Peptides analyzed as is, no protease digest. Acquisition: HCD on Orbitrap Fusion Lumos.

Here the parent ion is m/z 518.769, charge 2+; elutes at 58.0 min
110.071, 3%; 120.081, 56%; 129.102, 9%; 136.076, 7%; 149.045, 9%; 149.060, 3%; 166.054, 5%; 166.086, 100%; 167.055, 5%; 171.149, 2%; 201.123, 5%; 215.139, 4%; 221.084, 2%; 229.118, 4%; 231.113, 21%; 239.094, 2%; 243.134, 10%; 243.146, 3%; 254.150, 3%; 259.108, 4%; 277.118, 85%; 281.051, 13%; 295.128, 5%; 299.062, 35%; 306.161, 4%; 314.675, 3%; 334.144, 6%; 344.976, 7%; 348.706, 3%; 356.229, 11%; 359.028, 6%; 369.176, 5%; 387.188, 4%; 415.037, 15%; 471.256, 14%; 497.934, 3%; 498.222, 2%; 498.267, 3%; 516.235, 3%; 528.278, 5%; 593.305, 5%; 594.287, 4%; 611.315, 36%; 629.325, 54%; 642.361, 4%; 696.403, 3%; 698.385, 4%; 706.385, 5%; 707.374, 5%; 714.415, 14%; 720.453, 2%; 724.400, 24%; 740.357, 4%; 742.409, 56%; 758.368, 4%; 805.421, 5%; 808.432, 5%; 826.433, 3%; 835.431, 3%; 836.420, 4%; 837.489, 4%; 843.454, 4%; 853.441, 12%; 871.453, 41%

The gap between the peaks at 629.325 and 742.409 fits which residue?
The difference is 113.084, which corresponds to leucine or isoleucine (L/I), residue mass 113.084.

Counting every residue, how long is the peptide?
It has 9 residues.

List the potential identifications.
KNIDGTIEF
P(correct): 0.99

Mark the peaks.
120.081 = imm F; 166.086 = y1; 201.123 = int. ID-CO; 215.139 = int. TI; 229.118 = int. ID; 243.134 = int. IE; 243.146 = b2; 277.118 = y2-H2O; 295.128 = y2; 306.161 = b6-H2O^2; 356.229 = b3; 387.188 = int. IDGT; 471.256 = b4; 528.278 = b5; 611.315 = b6-H2O; 629.325 = b6; 714.415 = a7; 724.400 = b7-H2O; 742.409 = b7; 843.454 = a8; 853.441 = b8-H2O; 871.453 = b8